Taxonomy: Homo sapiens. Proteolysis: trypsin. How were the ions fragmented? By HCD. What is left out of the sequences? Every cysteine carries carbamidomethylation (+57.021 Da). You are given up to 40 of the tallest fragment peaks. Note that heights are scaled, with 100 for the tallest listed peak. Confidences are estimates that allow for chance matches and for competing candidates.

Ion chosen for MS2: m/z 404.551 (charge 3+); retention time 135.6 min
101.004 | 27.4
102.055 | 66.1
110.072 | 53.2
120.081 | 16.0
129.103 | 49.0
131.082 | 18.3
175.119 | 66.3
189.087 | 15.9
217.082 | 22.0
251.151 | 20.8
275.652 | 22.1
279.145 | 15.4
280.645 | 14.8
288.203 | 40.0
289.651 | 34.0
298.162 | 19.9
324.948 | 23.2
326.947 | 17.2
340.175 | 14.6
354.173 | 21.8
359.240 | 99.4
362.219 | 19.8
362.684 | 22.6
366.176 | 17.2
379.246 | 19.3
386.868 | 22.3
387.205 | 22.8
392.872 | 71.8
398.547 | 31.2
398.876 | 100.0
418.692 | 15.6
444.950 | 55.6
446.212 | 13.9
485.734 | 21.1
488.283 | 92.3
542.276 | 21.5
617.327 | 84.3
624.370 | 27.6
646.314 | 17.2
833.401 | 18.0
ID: KIHSQ(deam)EEALR 0.99
Elemental formula: C51H86N16O18 | Calculated mass: 1210.6306 Da | Matched intensity: 66% | Backbone bonds with an ion: 8 of 9 | Protein's organism: Homo sapiens | Measured neutral mass: 1210.631 Da
Fragment ions:
101.004 | 27.4 = ?
102.055 | 66.1 = imm E
110.072 | 53.2 = imm H
120.081 | 16.0 = ?
129.103 | 49.0 = ?
131.082 | 18.3 = ?
175.119 | 66.3 = y(1)
189.087 | 15.9 = internal-SQ(deam)-CO
217.082 | 22.0 = internal-SQ(deam)
251.151 | 20.8 = internal-IH
275.652 | 22.1 = ?
279.145 | 15.4 = ?
280.645 | 14.8 = ?
288.203 | 40.0 = y(2)
289.651 | 34.0 = b(5)-NH3++
298.162 | 19.9 = b(5)++
324.948 | 23.2 = ?
326.947 | 17.2 = ?
340.175 | 14.6 = ?
354.173 | 21.8 = b(6)-NH3++
359.240 | 99.4 = y(3)
362.219 | 19.8 = b(3)-NH3
362.684 | 22.6 = b(6)++
366.176 | 17.2 = ?
379.246 | 19.3 = b(3)
386.868 | 22.3 = ?
387.205 | 22.8 = ?
392.872 | 71.8 = ?
398.547 | 31.2 = precursor-H2O+++
398.876 | 100.0 = precursor-NH3+++
418.692 | 15.6 = b(7)-NH3++
444.950 | 55.6 = ?
446.212 | 13.9 = ?
485.734 | 21.1 = y(8)++
488.283 | 92.3 = y(4)
542.276 | 21.5 = y(9)++
617.327 | 84.3 = y(5)
624.370 | 27.6 = ?
646.314 | 17.2 = ?
833.401 | 18.0 = y(7)